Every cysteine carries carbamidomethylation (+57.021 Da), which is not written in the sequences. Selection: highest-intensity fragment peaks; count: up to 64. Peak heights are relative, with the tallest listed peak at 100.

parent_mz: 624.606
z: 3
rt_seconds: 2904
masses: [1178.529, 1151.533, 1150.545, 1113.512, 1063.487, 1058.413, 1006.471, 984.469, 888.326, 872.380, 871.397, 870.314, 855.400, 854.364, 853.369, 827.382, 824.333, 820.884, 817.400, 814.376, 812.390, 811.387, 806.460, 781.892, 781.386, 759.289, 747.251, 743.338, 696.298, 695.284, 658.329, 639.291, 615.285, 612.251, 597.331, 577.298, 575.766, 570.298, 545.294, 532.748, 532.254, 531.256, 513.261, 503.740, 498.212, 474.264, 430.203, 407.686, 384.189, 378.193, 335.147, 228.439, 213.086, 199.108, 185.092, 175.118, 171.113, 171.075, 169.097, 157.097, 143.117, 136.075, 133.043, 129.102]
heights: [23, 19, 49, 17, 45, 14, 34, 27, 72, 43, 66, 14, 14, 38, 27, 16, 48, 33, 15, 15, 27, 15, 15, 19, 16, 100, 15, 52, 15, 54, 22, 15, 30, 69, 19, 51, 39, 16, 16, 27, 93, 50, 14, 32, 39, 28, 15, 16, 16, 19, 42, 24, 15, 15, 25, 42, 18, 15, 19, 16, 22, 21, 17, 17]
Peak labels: 175.118 -> y1+ +R, 335.147 -> y2+ +C, 498.212 -> y3+ +Y, 612.251 -> y4+ +N, 759.289 -> y5+ +M[Oxidation], 888.326 -> y6+ +E, 199.108 -> b2+ +TP, 384.189 -> b4+ +AN, 531.256 -> b5+ +F, 743.338 -> b7+ +PD, 814.376 -> b8+ +A, 871.397 -> b9+ +G, 984.469 -> b10+ +L, 1113.512 -> b11+ +E, 824.333 -> y6-CH4SO+, 870.314 -> y6-H2O+, 853.369 -> b9-H2O+, 854.364 -> b9-NH3+, 171.113 -> a2+, 133.043 -> C(cam) immonium, 136.075 -> Y immonium
Candidate: TPANFPDAGLEM[Oxidation]NYCR [98%]
Mods: oxidation on M12 | Formula: C79H118N22O27S2 | Theoretical neutral mass: 1870.7978 Da | Intensity explained: 43% | Bonds covered: 12 of 15 | Protein's organism: Rattus norvegicus | Neutral mass: 1870.796 Da | Stretches of unproven order: T1-P2, A3-N4, P6-D7

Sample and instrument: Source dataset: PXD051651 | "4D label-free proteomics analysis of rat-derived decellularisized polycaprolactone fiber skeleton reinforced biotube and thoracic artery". Sample origin: Rattus norvegicus. Sample details: material: decellularized polycaprolactone fiber reinforced biotube. The enzyme used for digestion was trypsin. Setup: Orbitrap Fusion, HCD.